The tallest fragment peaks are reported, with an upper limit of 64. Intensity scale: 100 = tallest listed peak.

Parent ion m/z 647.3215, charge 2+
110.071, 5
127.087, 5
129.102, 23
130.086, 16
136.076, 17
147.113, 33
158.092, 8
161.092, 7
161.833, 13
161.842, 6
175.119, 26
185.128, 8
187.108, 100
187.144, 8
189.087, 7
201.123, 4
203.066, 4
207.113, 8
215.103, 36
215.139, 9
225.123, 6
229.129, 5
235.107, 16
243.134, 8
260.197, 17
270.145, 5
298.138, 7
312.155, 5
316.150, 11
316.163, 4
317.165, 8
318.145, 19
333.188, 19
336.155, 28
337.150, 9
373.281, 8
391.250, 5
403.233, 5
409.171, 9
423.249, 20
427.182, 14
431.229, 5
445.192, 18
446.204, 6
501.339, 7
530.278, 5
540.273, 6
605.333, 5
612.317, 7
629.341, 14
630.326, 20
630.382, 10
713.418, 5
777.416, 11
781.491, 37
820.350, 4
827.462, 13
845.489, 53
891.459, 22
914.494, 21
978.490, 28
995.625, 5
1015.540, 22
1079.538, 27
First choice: DVTSNM(ox)EQIIK - firm
Formula: C53H92N14O21S
Precursor mass error: +0.2 ppm
Share of listed intensity explained: 46%
Backbone bonds with an ion: 9 of 10
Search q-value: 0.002
Precursor neutral mass: 1292.628 Da
Assigned peaks: {"y1-H2O": 129.102, "y1-NH3": 130.086, "y1": 147.113, "a2": 187.108, "b2": 215.103, "y2": 260.197, "b3-H2O": 298.138, "b3": 316.150, "y3": 373.281, "y4": 501.339, "y9++": 540.273, "y5": 630.382, "y6-CH4SO": 713.418, "y6": 777.416, "y7-CH4SO": 827.462, "y7": 891.459, "y8-CH4SO": 914.494, "y8": 978.490, "y9-CH4SO": 1015.540, "y9": 1079.538}

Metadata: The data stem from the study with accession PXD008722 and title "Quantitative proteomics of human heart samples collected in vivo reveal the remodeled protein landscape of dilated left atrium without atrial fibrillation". Species: Homo sapiens. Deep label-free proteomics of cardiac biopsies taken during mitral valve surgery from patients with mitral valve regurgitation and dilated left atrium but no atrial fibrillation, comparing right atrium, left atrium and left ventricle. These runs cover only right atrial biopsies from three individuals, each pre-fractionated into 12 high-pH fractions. Recorded for this sample: material: right atrium biopsy; clinical group: mitral valve regurgitation; fraction: 2. Digestion protease: trypsin. Spectra from Q Exactive, fragmentation method HCD.